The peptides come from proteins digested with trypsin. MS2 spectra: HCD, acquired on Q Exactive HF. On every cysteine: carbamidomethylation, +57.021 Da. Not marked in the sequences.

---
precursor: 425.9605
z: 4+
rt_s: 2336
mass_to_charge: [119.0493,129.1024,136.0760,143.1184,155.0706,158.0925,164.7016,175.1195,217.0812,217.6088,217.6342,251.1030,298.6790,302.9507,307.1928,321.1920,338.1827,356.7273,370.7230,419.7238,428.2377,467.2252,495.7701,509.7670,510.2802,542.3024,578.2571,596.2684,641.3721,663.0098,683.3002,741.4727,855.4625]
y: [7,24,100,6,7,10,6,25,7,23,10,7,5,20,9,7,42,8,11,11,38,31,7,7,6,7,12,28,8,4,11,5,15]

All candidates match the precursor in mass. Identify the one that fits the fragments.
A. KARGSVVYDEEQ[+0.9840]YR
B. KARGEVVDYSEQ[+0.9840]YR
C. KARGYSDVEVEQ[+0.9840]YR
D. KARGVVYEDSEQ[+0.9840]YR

Pick B, KARGEVVDYSEQ[+0.9840]YR. Tally of matched b and y ions: 4 for A, 12 for B, 4 for C and 6 for D.

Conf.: secure, 99%
Peaks accounted for:
mz,ion
136.0760,Imm-Y
158.0925,y1-NH3
175.1195,y1
217.0812,internal SE
251.1030,internal YS
321.1920,b6^2
338.1827,y2
370.7230,b7^2
419.7238,b8-NH3^2
428.2377,b8^2
467.2252,y3
509.7670,b9^2
542.3024,b5
578.2571,y4-H2O
596.2684,y4
641.3721,b6
683.3002,y5
855.4625,b8